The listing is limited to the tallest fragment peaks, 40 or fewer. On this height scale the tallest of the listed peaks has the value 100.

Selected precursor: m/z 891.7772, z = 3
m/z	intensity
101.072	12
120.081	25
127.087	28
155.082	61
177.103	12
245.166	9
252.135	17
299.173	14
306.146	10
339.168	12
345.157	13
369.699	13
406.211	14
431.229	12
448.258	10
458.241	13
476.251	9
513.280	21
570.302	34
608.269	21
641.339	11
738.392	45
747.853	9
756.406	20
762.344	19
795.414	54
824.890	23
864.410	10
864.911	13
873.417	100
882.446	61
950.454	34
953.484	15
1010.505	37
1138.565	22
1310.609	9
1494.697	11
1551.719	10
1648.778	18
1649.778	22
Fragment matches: 513.280 [y5] | 570.302 [y6 +G] | 641.339 [y7 +A] | 738.392 [y8 +P] | 369.699 [y8++] | 795.414 [y9 +G] | 882.446 [y10 +S] | 953.484 [y11 +A] | 1010.505 [y12 +G] | 1138.565 [y13 +Q] | 1310.609 [y15 +GD] | 1494.697 [y17 +PS] | 747.853 [y17++] | 1551.719 [y18 +G] | 1648.778 [y19 +P] | 824.890 [y19++] | 873.417 [y20++ +P] | 950.454 [y22++ +PG] | 306.146 [b3 +GFT] | 476.251 [b5 +GL] | 864.410 [y20-H2O++] | 864.911 [y20-NH3++] | 345.157 [b4-H2O] | 458.241 [b5-H2O] | 756.406 [b8-H2O] | 177.103 [a2] | 448.258 [a5] | 127.087 [int. PG-CO] | 155.082 [int. PG] | 252.135 [int. PGP] | 299.173 [int. GLQ] | 339.168 [int. PGPS] | 406.211 [int. PGPPG] | 101.072 [Imm-Q] | 120.081 [Imm-F] | 1649.778 [y19 13C]
Peptide: GFTGLQGLPGPPGPSGDQGASGPAGPSGPR
Confidence: 99%
PTMs: none
Molecular formula: C115H177N35O39
Share of listed intensity explained: 93%
Backbone bonds with an ion: 17 of 29
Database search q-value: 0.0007
Protein match: Collagen alpha-1(II) chain (COL2A1, P02458)
Species: Homo sapiens
Observed mass: 2672.310 Da

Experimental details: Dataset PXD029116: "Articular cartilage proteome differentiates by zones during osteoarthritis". Taxon: Homo sapiens. Sample conditions: material: articular cartilage; extract: superficial zone. Cleaved with trypsin. MS/MS acquired on Q Exactive.